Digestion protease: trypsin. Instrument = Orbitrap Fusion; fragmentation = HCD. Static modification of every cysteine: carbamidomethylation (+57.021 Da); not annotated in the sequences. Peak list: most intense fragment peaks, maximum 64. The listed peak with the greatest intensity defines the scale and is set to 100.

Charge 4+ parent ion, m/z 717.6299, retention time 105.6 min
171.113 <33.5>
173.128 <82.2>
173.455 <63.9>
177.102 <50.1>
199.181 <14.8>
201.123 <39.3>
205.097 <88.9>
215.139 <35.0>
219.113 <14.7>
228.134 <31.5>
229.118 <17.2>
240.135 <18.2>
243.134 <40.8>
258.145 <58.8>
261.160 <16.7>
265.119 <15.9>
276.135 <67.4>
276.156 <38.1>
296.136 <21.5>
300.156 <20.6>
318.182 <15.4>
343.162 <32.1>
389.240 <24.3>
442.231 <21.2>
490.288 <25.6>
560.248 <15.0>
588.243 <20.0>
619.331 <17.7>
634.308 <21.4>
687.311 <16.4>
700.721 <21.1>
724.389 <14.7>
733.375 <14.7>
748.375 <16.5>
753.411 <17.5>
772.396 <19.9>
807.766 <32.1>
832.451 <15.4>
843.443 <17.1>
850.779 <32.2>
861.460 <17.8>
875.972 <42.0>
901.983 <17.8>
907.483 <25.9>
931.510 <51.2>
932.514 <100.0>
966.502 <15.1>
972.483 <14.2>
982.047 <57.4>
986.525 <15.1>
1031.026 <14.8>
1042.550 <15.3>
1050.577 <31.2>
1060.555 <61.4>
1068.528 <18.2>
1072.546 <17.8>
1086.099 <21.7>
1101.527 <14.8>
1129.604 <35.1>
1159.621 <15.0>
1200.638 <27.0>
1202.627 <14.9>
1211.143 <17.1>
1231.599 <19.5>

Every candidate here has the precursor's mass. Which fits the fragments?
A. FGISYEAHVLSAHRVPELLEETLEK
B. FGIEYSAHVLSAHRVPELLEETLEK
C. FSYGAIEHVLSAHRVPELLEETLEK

It is B, FGIEYSAHVLSAHRVPELLEETLEK.

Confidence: very high, 99%
Fragment ions: int GI at 171.113 | int LS-CO at 173.128 | a2 at 177.102 | int LS at 201.123 | b2 at 205.097 | int TL at 215.139 | int IE at 243.134 | y2-H2O at 258.145 | y2 at 276.156 | int SAH at 296.136 | int GIE at 300.156 | b3 at 318.182 | y3 at 389.240 | y4 at 490.288 | y5 at 619.331 | y18 3+ at 700.721 | y6 at 748.375 | y20 3+ at 753.411 | y21 3+ at 807.766 | y14 2+ at 832.451 | y7-H2O at 843.443 | y22 3+ at 850.779 | y7 at 861.460 | y15 2+ at 875.972 | y24 3+ at 907.483 | y16 2+ at 932.514 | y17 2+ at 982.047 | y18 2+ at 1050.577 | y19 2+ at 1086.099 | y20 2+ at 1129.604 | y10 at 1200.638 | y21-NH3 2+ at 1202.627 | y21 2+ at 1211.143